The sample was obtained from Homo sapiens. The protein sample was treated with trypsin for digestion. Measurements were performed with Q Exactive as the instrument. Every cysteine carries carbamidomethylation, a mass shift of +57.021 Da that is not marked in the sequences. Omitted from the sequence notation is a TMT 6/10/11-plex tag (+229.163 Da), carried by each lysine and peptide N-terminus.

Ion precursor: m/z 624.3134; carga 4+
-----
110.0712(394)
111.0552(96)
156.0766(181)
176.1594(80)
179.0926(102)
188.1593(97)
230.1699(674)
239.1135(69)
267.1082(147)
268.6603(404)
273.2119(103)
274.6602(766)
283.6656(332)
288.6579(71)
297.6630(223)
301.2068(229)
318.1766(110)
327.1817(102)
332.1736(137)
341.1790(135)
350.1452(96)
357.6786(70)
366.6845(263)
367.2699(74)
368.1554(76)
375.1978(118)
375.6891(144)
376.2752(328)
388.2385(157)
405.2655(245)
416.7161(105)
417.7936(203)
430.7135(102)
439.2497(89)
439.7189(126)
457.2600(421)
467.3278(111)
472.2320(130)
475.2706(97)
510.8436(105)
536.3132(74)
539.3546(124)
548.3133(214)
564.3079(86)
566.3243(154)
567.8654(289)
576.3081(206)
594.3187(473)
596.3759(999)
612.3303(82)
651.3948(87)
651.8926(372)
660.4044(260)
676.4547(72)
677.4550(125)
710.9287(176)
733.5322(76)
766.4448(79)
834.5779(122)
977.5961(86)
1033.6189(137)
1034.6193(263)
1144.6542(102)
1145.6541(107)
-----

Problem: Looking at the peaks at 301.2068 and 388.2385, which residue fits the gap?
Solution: Difference 87.0317, in line with serine (S) (residue mass 87.0320).

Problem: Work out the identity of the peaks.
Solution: y1 +K (376.28), y2 +K (733.53), y2 2+ (367.27), y3 +T (834.58), y3 2+ (417.79), y4 2+ +V (467.33), y5 2+ +S (510.84), y6 2+ +G (539.35), y7 2+ +G (567.87), y8 2+ +G (596.38), y9 2+ +Q (660.40), y10 2+ +T (710.93), b1 +A (301.21), b2 +S (388.24), b3 +S (475.27), b4 +H (612.33), y9-H2O 2+ (651.39), y9-NH3 2+ (651.89), y11-NH3 2+ (766.44), b3-H2O (457.26), b4-H2O (594.32), b4-H2O 2+ (297.66), b5-H3PO4 2+ (341.18), a1 (273.21), immonium H (110.07), tag ion (230.17)

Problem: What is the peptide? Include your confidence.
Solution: ASSHS[+79.9663]S[+79.9663]QTQGGGSVTKK
Probability correct: 90%
Lower-ranked matches: none

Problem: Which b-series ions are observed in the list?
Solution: b1, b2, b3 and b4.